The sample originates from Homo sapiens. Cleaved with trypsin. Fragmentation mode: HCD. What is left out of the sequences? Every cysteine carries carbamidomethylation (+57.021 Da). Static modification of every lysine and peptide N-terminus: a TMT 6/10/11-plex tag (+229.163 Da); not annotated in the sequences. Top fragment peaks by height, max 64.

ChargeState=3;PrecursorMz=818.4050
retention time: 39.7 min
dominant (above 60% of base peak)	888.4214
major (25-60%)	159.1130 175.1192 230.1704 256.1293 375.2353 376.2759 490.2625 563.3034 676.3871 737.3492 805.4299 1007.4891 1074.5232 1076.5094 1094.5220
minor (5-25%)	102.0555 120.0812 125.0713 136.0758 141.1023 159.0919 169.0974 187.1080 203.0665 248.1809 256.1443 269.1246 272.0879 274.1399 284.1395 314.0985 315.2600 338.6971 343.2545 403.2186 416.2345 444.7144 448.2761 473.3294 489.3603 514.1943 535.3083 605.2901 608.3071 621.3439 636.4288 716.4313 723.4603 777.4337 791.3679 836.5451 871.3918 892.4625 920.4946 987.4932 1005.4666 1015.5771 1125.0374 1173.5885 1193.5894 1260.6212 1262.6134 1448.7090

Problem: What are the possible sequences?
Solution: GEFLESDSVSVSVPWDDSLR (prob. 99%)

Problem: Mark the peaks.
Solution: Imm-E (102.0555), Imm-F (120.0812), Imm-W (159.0919), int(SV-CO) (159.1130), int(SV-H2O) (169.0974), y1 (175.1192), int(SV) (187.1080), int(SD) (203.0665), intact tag (230.1704), int(SVS-H2O) (256.1293), int(PW-CO) (256.1443), int(SVS) (274.1399), int(PW) (284.1395), y3 (375.2353), b2 (416.2345), y7 2+ (444.7144), y4 (490.2625), int(PWDD) (514.1943), a3 (535.3083), b3 (563.3034), y5 (605.2901), b4 (676.3871), a5 (777.4337), y6 (791.3679), b5 (805.4299), y7-NH3 (871.3918), y7 (888.4214), b6 (892.4625), y8 (987.4932), b7 (1007.4891), y9 (1074.5232), b8-H2O (1076.5094), b8 (1094.5220), y10 (1173.5885), b9 (1193.5894), y11 (1260.6212), b10-H2O (1262.6134), b12-H2O (1448.7090)

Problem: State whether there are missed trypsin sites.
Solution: No.